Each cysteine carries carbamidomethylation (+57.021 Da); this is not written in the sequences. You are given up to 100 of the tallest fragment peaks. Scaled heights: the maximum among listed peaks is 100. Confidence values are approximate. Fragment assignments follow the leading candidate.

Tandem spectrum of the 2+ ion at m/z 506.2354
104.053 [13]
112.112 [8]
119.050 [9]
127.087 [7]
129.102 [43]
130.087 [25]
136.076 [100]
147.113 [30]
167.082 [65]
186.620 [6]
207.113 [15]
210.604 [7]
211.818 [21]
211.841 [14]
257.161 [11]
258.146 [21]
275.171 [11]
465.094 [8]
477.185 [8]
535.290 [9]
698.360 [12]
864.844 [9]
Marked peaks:
imm. M: 104.053
y1-H2O: 129.102
y1-NH3: 130.087
imm. Y: 136.076
y1: 147.113
y2-H2O: 257.161
y2-NH3: 258.146
y2: 275.171
b4: 477.185
y4: 535.290
y5: 698.360
Candidates:
1) (pyro)-QMAYM(ox)IQK (confidence 0.99)
Modified residues: cyclisation to pyroglutamate on the N-terminus and oxidation on M5
Calculated monoisotopic mass: 1010.4565 Da
Matched intensity: 63%
Bonds covered: 4 of 7
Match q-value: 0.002
Protein's organism: Cupriavidus necator

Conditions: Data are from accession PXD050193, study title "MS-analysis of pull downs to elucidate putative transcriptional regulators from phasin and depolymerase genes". Origin (species): Cupriavidus necator H16. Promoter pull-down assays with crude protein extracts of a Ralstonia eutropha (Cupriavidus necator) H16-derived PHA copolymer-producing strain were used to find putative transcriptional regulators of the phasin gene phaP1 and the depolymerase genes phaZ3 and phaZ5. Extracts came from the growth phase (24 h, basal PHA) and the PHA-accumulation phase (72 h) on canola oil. Conditions of this sample: strain: Re2058/pCB113 (derived from H16); material: promoter pull-down eluate from crude protein extract; medium: mineral salts medium with canola oil and urea; treatment: promoter DNA pull-down. The protease used was trypsin. Measurements were performed with Q Exactive HF as the instrument. Multiply charged fragments may be listed at their singly charged m/z, since the data were charge-deconvoluted.